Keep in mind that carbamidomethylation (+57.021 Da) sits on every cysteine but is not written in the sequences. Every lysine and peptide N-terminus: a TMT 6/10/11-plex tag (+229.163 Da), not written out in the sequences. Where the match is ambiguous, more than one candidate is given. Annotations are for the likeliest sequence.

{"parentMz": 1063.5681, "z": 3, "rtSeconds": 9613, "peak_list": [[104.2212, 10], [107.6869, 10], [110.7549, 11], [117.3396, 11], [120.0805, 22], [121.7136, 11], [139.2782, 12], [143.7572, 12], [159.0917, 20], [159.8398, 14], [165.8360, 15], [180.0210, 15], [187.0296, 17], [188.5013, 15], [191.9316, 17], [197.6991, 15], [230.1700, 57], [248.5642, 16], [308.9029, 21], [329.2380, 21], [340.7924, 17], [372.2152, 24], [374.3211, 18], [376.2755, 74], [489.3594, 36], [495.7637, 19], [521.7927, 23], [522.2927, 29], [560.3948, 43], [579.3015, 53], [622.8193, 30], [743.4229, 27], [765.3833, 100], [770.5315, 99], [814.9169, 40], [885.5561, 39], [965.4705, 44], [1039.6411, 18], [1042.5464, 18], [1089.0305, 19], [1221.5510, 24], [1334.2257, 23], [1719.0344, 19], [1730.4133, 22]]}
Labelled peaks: 376.2755 y1 +K; 489.3594 y2 +L; 560.3948 y3 +A; 770.5315 y5 +PI; 885.5561 y6 +D; 743.4229 b4; 372.2152 b4^2+; 521.7927 b7^2+ +ALD; 579.3015 b8^2+ +D; 622.8193 b9^2+ +S; 765.3833 b12^2+ +IGD; 814.9169 b13^2+ +V; 965.4705 b15^2+ +WD; 120.0805 immonium F; 159.0917 immonium W; 230.1700 whole tag; 522.2927 b7^2+ 13C
Putative IDs:
1. RIEDALDDSIGDVWDFNLDPIALK (99%)
Mods: only the fixed ones; Formula: C138[13C]8H228N32[15N]2O45; Explained intensity: 63%; Bonds covered: 12 of 23; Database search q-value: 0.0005; From protein: WASH complex subunit 4 (WASHC4, A0ABI7ZMX8); Position in protein: 147-170; Neutral mass: 3187.682 Da

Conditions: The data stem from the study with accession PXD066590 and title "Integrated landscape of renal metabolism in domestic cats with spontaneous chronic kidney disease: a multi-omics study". Sample species: Felis catus. The sample: material: kidney cortex. The enzyme used for digestion was trypsin. The data come from Orbitrap Fusion Lumos.